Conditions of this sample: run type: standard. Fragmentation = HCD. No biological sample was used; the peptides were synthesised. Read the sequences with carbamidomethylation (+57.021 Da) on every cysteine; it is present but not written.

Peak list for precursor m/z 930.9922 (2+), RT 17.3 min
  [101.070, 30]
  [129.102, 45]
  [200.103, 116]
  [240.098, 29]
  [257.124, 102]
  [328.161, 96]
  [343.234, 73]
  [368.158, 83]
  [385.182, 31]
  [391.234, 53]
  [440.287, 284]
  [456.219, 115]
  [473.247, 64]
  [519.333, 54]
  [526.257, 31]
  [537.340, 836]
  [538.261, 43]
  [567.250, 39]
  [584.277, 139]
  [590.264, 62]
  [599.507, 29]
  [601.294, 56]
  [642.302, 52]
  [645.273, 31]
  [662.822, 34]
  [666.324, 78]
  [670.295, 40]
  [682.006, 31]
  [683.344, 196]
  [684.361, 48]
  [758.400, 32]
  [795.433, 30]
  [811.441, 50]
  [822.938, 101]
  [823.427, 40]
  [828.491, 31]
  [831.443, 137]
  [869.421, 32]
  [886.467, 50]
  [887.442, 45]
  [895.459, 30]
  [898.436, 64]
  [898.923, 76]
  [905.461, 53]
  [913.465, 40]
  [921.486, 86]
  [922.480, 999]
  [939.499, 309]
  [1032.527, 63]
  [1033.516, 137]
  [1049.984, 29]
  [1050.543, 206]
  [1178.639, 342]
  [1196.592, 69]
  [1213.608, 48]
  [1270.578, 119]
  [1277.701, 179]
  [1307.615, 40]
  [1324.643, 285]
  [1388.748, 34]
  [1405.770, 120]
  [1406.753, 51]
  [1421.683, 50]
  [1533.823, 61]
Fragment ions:
| m/z | ion |
|---|---|
| 343.234 | y3 |
| 440.287 | y4 |
| 537.340 | y5 |
| 922.480 | y8 |
| 1050.543 | y9 |
| 1178.639 | y10 |
| 1277.701 | y11 |
| 1405.770 | y12 |
| 1533.823 | y13 |
| 831.443 | y14^2 |
| 200.103 | b2 |
| 328.161 | b3 |
| 456.219 | b4 |
| 584.277 | b5 |
| 683.344 | b6 |
| 811.441 | b7 |
| 939.499 | b8 |
| 1196.592 | b10 |
| 1324.643 | b11 |
| 662.822 | b11^2 |
| 1421.683 | b12 |
| 129.102 | y1-18 |
| 905.461 | y8-17 |
| 1033.516 | y9-17 |
| 1388.748 | y12-17 |
| 822.938 | y14-17^2 |
| 567.250 | b5-17 |
| 666.324 | b6-17 |
| 921.486 | b8-18 |
| 1307.615 | b11-17 |
| 257.124 | int. QQ |
| 385.182 | int. QQQ |
| 391.234 | int. PPPV |
| 101.070 | immonium Q |
Best hit: AQQQQVKQPCQPPPVK
Probability: 99%
PTMs: only the fixed ones
Formula: C80H133N25O24S
Precursor error: +1.2 ppm